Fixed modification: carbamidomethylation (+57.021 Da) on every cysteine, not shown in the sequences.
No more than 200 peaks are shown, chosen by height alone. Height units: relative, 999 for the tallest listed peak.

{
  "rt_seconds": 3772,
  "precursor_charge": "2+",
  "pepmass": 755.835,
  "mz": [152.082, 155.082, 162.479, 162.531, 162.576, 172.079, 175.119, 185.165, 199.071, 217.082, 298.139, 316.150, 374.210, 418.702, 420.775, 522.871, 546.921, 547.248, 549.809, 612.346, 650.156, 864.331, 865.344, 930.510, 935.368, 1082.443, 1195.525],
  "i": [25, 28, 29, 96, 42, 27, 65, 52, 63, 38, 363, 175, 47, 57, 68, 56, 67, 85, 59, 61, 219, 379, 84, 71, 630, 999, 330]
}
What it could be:
1. DTVIFASDDEQDR 0.99
Modified residues: none
Elemental formula: C62H95N17O27
Matched intensity: 74%
Cleavage: one end was not made by the enzyme
What each peak is:
y1 175.119
b2-H2O 199.071
b2 217.082
b3-H2O 298.139
b3 316.150
y4 547.248
y7 864.331
y8 935.368
y9 1082.443
y10 1195.525

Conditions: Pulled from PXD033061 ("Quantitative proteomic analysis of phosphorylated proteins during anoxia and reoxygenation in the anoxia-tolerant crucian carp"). In terms of species, the sample is from Carassius carassius. The sample: material: brain; extract: phosphopeptides (TiO2 enrichment). The digestion used trypsin. MS instrument: Q Exactive.